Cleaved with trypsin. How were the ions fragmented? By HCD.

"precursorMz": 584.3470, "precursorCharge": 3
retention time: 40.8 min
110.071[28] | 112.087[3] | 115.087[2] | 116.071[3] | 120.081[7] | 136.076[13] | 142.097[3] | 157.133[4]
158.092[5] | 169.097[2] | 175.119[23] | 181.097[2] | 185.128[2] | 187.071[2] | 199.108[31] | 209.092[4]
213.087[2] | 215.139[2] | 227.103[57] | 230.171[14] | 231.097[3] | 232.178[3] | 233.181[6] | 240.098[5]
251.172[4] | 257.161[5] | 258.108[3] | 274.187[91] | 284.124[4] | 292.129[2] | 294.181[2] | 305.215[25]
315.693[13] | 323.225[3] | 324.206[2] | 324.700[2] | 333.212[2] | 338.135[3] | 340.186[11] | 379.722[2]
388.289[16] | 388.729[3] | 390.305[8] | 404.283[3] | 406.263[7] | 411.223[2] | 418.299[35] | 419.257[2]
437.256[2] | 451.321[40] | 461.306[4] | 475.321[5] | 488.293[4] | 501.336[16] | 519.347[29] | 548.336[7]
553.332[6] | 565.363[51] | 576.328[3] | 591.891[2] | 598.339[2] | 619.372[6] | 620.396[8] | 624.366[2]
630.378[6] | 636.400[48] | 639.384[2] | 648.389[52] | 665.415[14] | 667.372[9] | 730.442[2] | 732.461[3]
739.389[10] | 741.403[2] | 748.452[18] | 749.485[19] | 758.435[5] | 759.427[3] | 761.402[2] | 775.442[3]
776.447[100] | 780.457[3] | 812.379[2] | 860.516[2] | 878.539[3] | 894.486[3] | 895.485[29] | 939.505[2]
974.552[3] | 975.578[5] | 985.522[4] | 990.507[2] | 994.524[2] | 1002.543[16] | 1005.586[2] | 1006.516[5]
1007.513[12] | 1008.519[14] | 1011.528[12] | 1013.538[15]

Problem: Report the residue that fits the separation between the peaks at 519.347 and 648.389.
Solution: The peaks are 129.042 apart, matching glutamate (E) with residue mass 129.043.

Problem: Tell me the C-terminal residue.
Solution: Lysine, symbol K.

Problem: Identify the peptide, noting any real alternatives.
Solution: [TMTpro]-LTEQPELANK[TMTpro] - 99%

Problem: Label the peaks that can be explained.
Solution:
* 157.13 = int(LA-CO)
* 185.13 = int(LA)
* 199.11 = int(PE-CO)
* 209.09 = int(PE-H2O)
* 213.09 = int(TE-H2O)
* 227.10 = int(PE)
* 231.10 = int(TE)
* 240.10 = int(EQ-H2O)
* 258.11 = int(EQ)
* 305.22 = tag ion
* 340.19 = int(PEL)
* 390.31 = a1+
* 411.22 = int(PELA)
* 418.30 = b1+
* 451.32 = y1+
* 488.29 = y6++
* 501.34 = b2-H2O+
* 519.35 = b2+
* 548.34 = y2-NH3+
* 565.36 = y2+
* 619.37 = y3-NH3+
* 620.40 = a3+
* 630.38 = b3-H2O+
* 636.40 = y3+
* 648.39 = b3+
* 667.37 = y9++
* 732.46 = y4-NH3+
* 748.45 = a4+
* 749.49 = y4+
* 758.44 = b4-H2O+
* 759.43 = b4-NH3+
* 776.45 = b4+
* 860.52 = y5-H2O+
* 974.55 = a6+
* 975.58 = y6+
* 985.52 = b6-NH3+
* 1002.54 = b6+

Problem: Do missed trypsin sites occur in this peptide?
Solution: No missed sites.

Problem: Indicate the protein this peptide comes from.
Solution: Dihydrofolate reductase (DHFR, P00374), residues 100 to 109.

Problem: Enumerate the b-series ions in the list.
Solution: b1, b2, b3, b4 and b6.